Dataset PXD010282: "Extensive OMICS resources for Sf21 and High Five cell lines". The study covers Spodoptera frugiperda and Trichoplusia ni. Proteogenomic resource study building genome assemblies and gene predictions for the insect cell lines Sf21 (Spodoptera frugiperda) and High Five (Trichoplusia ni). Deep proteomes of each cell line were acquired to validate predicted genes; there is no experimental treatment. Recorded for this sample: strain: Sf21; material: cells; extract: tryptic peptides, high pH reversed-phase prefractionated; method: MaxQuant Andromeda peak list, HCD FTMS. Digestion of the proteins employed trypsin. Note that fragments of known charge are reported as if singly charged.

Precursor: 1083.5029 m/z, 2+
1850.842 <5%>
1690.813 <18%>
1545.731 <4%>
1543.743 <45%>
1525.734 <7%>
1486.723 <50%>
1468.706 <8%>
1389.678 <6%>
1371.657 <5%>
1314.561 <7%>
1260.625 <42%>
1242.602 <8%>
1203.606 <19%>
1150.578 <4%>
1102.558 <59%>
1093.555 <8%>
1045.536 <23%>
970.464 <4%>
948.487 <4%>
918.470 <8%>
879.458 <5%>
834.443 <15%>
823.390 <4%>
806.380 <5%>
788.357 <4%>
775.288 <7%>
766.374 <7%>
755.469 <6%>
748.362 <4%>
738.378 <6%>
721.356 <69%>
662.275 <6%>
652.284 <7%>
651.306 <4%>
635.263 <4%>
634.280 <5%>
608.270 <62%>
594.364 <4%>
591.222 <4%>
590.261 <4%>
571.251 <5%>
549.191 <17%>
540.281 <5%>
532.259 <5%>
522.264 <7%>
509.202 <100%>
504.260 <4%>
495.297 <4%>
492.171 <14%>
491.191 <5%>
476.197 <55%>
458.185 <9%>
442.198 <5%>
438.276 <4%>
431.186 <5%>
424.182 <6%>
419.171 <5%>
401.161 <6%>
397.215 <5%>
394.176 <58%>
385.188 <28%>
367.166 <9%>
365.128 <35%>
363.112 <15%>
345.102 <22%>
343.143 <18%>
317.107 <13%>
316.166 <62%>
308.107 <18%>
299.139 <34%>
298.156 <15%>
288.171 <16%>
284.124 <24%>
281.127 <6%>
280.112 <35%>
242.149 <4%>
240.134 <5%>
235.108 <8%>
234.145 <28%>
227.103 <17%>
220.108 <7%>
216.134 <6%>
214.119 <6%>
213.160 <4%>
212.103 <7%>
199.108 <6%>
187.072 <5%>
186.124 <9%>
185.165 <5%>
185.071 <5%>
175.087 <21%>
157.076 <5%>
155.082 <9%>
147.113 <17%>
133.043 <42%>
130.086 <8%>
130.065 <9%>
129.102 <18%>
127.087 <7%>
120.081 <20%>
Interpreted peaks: {"147.11": "y1", "234.15": "y2", "394.18": "y3", "509.20": "y4", "608.27": "y5", "721.36": "y6", "834.44": "y7", "948.49": "y8", "1045.54": "y9", "1102.56": "y10", "1203.61": "y11", "1260.63": "y12", "1389.68": "y13", "1486.72": "y14", "1543.74": "y15", "1690.81": "y16", "1850.84": "y17", "316.17": "b2", "476.20": "b3", "129.10": "y1-H2O", "130.09": "y1-NH3", "216.13": "y2-H2O", "491.19": "y4-H2O", "492.17": "y4-NH3", "590.26": "y5-H2O", "1371.66": "y13-H2O", "1468.71": "y14-H2O", "1525.73": "y15-H2O", "298.16": "b2-H2O", "458.19": "b3-H2O", "662.28": "b5-H2O", "1314.56": "b12-H2O", "288.17": "a2", "127.09": "internal-GP-CO", "155.08": "internal-GP", "185.17": "internal-LV-CO", "187.07": "internal-EG", "199.11": "internal-PE-CO", "212.10": "internal-PN", "213.16": "internal-LV", "227.10": "internal-PE", "280.11": "internal-C[Carbamidomethyl]F-CO", "284.12": "internal-GPE", "308.11": "internal-C[Carbamidomethyl]F", "363.11": "internal-W[Oxidation]C[Carbamidomethyl]", "365.13": "internal-C[Carbamidomethyl]FG", "120.08": "imm. F", "133.04": "imm. C(cam)"}
Suggested sequence: IW[Oxidation]C[Carbamidomethyl]FGPEGTGPNILVDC[Carbamidomethyl]SK (prob. 0.75)
Observed mass: 2164.991 Da